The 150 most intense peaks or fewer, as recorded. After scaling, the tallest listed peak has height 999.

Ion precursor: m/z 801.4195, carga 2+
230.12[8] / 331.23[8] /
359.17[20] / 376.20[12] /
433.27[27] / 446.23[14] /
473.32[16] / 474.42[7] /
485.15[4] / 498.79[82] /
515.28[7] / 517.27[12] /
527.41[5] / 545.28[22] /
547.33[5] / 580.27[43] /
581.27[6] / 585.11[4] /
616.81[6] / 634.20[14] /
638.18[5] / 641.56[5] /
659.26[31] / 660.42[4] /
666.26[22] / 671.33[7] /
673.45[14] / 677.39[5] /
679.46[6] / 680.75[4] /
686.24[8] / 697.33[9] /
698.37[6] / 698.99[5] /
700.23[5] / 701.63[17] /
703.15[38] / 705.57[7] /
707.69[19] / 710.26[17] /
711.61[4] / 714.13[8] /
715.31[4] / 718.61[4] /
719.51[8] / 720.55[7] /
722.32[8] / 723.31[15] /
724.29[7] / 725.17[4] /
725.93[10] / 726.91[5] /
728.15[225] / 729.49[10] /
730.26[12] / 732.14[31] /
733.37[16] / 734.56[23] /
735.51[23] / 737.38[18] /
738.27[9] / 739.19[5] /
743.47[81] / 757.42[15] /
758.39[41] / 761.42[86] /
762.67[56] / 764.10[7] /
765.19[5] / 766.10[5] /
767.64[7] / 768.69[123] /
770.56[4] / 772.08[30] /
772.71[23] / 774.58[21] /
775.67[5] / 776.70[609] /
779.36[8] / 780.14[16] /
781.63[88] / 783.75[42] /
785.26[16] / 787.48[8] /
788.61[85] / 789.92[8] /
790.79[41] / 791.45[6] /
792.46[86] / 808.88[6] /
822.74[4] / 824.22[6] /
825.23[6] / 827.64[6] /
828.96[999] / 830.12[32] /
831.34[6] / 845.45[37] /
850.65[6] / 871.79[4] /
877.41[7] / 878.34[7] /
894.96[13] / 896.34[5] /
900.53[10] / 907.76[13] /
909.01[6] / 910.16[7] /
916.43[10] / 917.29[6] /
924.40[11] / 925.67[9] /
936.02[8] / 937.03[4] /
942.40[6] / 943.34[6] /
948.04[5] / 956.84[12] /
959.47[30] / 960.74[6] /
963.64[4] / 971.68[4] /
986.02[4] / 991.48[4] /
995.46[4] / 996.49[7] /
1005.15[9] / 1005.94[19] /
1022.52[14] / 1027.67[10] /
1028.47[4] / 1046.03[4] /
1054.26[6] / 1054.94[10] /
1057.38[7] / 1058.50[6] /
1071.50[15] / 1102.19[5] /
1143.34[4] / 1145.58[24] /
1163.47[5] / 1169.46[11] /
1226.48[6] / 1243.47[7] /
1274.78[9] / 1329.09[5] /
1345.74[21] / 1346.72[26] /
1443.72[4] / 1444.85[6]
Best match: (tmt)-ESVNS(ph)PVFGK(tmt) 0.99
PTMs: a TMT 6/10/11-plex tag on the N-terminus, phosphorylation on S5 and a TMT 6/10/11-plex tag on K10; Molecular formula: C63[13C]8H115N14[15N]2O23P; Monoisotopic mass: 1600.8268 Da; Share of listed intensity explained: 29%; Cleavages seen: 5 of 9; Protein's organism: Homo sapiens; Observed mass: 1600.824 Da; Order not shown by the fragments: E1-V3, P6-V7, G9-K10
What each peak is: 776.70 [y5], 728.15 [b5-H3PO4], 792.46 [precursor-H2O²⁺], 580.27 [y3], 758.39 [y5-H2O], 845.45 [y6-H3PO4], 659.26 [b4], 959.47 [y7-H3PO4], 433.27 [y2], 1145.58 [y9-H3PO4], 545.28 [b3], 581.27 [y3+i], 660.42 [b4+i]

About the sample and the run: The biological material was derived from Homo sapiens. Recorded for this sample: strain: HEK293T; material: cells; extract: phosphopeptide enrichment (Fe-NTA); fraction: 5. The digest was prepared with trypsin. Tandem mass spectra were obtained on Orbitrap Fusion Lumos by means of CID fragmentation. MS2 resolution: low (0.5 m/z tolerance).